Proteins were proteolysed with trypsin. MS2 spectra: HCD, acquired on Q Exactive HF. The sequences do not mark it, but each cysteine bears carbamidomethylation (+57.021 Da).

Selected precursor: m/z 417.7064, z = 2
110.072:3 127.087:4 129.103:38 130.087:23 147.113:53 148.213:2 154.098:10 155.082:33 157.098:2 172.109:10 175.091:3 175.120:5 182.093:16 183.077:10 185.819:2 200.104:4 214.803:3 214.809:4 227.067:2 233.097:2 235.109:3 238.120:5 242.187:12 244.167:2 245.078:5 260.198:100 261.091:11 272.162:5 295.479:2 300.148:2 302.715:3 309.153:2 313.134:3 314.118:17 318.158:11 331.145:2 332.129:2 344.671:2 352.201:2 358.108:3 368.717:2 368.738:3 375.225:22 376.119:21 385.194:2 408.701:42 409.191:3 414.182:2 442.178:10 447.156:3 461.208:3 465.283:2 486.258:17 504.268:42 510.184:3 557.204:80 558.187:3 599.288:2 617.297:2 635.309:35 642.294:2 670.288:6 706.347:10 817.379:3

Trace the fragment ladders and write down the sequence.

Precursor at m/z 417.7064 and 2+, hence neutral mass 833.398 Da.

y ladder (C-terminus first), start = water + proton (19.018):
y1 147.113: +128.095 = K
y2 260.198: +113.085 = L/I
y3 375.225: +115.027 = D
y4 504.268: +129.043 = E
y5 635.309: +131.041 = M
y6 706.347: +71.038 = A
Subtract the last y ion from the whole peptide (MH+): 128.06 = Q

Reading the b ions from the N-terminus, with a proton (1.007) as the start:
b2 200.104: +199.097 = a mass that would fit A + Q
b3 331.145: +131.041 = M

With a calculated mass of 833.395 Da, QAMEDIK is the matched peptide. The ladders do not distinguish L from I.

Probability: 99%
Interpreted peaks:
- 260.198: y2
- 557.204: b5-H2O
- 147.113: y1
- 408.701: p-H2O^2
- 504.268: y4
- 129.103: y1-H2O
- 635.309: y5
- 130.087: y1-NH3
- 375.225: y3
- 376.119: int. MED
- 314.118: b3-NH3
- 486.258: y4-H2O
- 182.093: b2-H2O
- 242.187: y2-H2O
- 261.091: int. ME
- 318.158: y5^2
- 183.077: b2-NH3
- 172.109: a2
- 706.347: y6
- 442.178: b4-H2O
- 670.288: b6-H2O
- 245.078: int. ED
- 200.104: b2
- 313.134: b3-H2O
- 447.156: int. AMED
- 558.187: b5-NH3
- 358.108: int. MED-H2O
- 409.191: p-NH3^2
- 331.145: b3
- 617.297: y5-H2O
- 309.153: y5-H2O^2
- 233.097: int. ME-CO
- 344.671: y6-H2O^2
- 227.067: int. ED-H2O
- 332.129: int. AME